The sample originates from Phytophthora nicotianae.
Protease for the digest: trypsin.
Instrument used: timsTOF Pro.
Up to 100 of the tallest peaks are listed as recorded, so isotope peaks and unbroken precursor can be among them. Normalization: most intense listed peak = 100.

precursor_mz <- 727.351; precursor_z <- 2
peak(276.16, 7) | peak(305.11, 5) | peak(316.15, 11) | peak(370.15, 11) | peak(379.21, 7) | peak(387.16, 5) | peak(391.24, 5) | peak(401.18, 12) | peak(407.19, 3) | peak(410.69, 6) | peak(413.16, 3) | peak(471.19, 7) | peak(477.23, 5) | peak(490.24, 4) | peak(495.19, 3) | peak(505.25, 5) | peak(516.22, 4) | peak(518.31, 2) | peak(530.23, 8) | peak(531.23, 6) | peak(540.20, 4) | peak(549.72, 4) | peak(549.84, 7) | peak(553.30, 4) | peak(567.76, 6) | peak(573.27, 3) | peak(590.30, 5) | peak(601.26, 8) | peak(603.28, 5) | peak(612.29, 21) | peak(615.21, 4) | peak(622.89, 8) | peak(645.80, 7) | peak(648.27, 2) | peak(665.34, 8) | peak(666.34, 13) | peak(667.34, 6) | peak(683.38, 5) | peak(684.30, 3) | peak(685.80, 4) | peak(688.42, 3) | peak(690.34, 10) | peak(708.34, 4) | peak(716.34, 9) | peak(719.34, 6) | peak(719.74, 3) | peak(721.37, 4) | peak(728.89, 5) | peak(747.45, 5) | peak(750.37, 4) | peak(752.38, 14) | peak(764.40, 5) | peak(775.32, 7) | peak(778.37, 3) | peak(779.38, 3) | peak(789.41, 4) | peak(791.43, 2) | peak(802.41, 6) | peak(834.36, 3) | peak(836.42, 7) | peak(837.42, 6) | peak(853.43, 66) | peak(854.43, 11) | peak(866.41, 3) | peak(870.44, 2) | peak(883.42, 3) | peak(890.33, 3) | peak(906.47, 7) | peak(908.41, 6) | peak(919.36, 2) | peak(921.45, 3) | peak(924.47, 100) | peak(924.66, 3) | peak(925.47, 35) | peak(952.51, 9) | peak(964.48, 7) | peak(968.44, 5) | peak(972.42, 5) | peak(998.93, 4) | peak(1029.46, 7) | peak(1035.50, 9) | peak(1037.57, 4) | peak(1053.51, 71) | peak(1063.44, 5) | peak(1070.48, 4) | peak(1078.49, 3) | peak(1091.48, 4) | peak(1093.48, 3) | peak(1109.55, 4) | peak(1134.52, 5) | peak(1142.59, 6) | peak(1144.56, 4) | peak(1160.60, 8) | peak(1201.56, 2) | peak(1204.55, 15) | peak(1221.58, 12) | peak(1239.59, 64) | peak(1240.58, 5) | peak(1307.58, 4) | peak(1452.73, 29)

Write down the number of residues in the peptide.
The peptide is 12 residues long.

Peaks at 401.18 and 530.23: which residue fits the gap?
The gap is 129.05, which matches glutamate (E), residue mass 129.04.

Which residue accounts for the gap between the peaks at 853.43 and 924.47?
With a residue mass of 71.04, alanine (A) matches the gap of 71.04.

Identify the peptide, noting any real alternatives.
DVWEATSFELEK - very strong

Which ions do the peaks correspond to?
276.16 [y2] | 401.18 [b3] | 407.19 [internal ATSF] | 530.23 [b4] | 531.23 [b4+i] | 573.27 [a5] | 601.26 [b5] | 665.34 [y5] | 684.30 [b6-H2O] | 752.38 [y6] | 853.43 [y7] | 906.47 [y8-H2O] | 924.47 [y8] | 925.47 [y8+i] | 1035.50 [y9-H2O] | 1053.51 [y9] | 1221.58 [y10-H2O] | 1239.59 [y10] | 1307.58 [b11]

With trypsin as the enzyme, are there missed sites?
No, none.

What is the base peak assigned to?
m/z 924.47 is labelled y8, which refers to the last 8 residues (ATSFELEK), charge 1+.